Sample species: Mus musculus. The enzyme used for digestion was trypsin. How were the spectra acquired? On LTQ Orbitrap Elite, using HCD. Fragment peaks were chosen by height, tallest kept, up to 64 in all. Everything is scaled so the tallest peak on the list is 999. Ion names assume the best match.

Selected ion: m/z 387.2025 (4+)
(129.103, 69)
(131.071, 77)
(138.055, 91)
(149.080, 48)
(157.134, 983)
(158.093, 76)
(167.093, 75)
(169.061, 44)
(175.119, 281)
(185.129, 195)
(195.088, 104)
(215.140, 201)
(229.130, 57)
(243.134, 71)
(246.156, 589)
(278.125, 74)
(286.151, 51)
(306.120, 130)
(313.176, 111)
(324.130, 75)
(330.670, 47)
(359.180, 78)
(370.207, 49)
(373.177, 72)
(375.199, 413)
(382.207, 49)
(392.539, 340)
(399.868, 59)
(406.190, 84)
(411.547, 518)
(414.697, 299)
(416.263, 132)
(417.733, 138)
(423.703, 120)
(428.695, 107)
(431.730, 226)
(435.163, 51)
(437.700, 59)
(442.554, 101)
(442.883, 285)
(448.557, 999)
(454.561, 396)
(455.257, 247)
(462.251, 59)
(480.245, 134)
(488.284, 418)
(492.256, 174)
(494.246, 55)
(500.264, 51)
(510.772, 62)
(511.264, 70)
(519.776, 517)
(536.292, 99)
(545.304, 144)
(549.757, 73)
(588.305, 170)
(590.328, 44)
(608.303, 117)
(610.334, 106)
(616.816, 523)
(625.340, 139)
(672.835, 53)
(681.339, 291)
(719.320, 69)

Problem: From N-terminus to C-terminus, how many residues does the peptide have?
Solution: A total of 13 residues.

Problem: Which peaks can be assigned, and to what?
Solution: y1 at 175.119, y2 at 246.156, y3 at 375.199, y4 at 488.284, y5 at 625.340, y5^2 at 313.176, y7^2 at 455.257, y8^2 at 519.776, y9^2 at 588.305, y9^3 at 392.539, y10^2 at 616.816, y10^3 at 411.547, y11^2 at 681.339, y11^3 at 454.561, y12^3 at 492.256, b2 at 185.129, y1-NH3 at 158.093, y2-NH3 at 229.130, y8-H2O^2 at 510.772, y8-NH3^2 at 511.264, y10-NH3^2 at 608.303, a2 at 157.134, GH-CO internal at 167.093, GH internal at 195.088, LE-CO internal at 215.140, LE internal at 243.134, ER internal at 286.151, EGH-H2O internal at 306.120, EGH internal at 324.130

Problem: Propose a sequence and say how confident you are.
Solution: ALEGHERQHLEAR [near certain]

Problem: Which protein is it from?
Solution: E3 ubiquitin-protein ligase synoviolin (Syvn1, Q9DBY1), residues 485 to 497.

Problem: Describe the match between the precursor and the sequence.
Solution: The mass error is +0.1 ppm, as the calculated m/z is 387.2025.